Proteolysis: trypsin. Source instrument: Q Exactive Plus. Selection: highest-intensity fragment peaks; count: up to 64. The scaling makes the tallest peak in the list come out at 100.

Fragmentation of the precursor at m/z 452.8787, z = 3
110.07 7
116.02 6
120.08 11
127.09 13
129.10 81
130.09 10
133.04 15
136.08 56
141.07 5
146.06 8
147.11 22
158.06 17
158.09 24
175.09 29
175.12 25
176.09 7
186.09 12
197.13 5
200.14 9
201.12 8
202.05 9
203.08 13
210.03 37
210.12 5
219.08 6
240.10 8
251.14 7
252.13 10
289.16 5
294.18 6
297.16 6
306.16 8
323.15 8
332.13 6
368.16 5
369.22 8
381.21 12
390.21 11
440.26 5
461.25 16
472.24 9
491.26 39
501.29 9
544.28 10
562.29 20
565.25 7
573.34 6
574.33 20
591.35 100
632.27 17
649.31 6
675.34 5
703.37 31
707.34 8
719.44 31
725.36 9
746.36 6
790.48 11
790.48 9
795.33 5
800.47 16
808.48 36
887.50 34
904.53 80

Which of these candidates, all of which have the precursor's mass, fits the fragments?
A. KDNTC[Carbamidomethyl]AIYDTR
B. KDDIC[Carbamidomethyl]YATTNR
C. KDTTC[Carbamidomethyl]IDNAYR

KDDIC[Carbamidomethyl]YATTNR, listed as B. Match counts for b and y ions: 1 for A, 9 for B and 1 for C.

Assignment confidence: confident
Assignments: y1 (175.12); y2 (289.16); y3 (390.21); y4 (491.26); y5 (562.29); y6 (725.36); b4 (472.24); b5 (632.27); b6 (795.33); y1-NH3 (158.09); y5-H2O (544.28); y6-H2O (707.34); Imm-C(cam) (133.04); Imm-Y (136.08)